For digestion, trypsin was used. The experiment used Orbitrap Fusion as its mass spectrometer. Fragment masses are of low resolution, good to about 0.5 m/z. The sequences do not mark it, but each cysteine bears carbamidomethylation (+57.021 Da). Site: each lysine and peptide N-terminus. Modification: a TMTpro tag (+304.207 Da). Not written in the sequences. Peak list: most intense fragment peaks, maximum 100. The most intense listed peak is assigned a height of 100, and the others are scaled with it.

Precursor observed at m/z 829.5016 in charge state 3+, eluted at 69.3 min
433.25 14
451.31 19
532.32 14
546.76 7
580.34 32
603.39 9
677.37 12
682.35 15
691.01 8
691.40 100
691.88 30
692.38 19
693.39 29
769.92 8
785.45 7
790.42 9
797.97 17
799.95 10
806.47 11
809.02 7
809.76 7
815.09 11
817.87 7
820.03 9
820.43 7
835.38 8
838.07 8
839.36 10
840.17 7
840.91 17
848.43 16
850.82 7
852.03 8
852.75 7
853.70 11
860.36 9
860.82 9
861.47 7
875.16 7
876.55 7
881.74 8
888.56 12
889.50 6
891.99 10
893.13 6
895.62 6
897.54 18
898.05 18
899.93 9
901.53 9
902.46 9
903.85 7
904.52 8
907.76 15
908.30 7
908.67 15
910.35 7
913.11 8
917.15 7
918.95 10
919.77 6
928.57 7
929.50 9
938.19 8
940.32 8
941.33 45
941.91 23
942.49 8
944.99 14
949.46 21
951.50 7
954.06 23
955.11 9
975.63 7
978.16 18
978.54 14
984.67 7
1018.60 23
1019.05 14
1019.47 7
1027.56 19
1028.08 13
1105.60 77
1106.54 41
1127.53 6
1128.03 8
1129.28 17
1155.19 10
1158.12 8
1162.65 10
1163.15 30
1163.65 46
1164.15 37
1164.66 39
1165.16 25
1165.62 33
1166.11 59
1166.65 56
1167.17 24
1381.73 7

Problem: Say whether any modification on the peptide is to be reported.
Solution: No reportable modification.

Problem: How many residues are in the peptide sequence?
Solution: 14 residues in total.

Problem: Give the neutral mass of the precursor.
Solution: That works out to 2485.483 Da: (m/z − 1.00728) × 3.

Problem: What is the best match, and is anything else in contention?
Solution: QVANMTKPTTIIEK, 99%

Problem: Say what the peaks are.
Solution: 691.40 -> b7^2; 1105.60 -> y7; 1106.54 -> y7 iso1; 580.34 -> y2; 693.39 -> y3; 954.06 -> b12^2; 1018.60 -> b13^2 or y13-H2O^2; 949.46 -> b6; 1027.56 -> y13^2; 451.31 -> y1; 897.54 -> b11^2; 978.16 -> y12^2; 840.91 -> b10^2; 848.43 -> b5; 682.35 -> b7-H2O^2; 944.99 -> b12-H2O^2; 433.25 -> b1; 532.32 -> b2; 888.56 -> b11-H2O^2; 806.47 -> y4; 603.39 -> b3; 790.42 -> b9^2; 820.03 -> y9^2; 769.92 -> y8^2; 876.55 -> y10-H2O^2; 1381.73 -> b7

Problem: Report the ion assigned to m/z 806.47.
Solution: The signal at m/z 806.47 corresponds to y4, namely the last 4 residues (IIEK), charge 1+.

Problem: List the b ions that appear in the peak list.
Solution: b1, b2, b3, b5, b6, b7, b9, b10, b11 and b12.

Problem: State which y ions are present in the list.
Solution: y1, y2, y3, y4, y7, y8, y9, y12 and y13.

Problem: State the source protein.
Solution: Fatty acid binding protein 3 (FABP3, G7MI71), residues 32 to 45.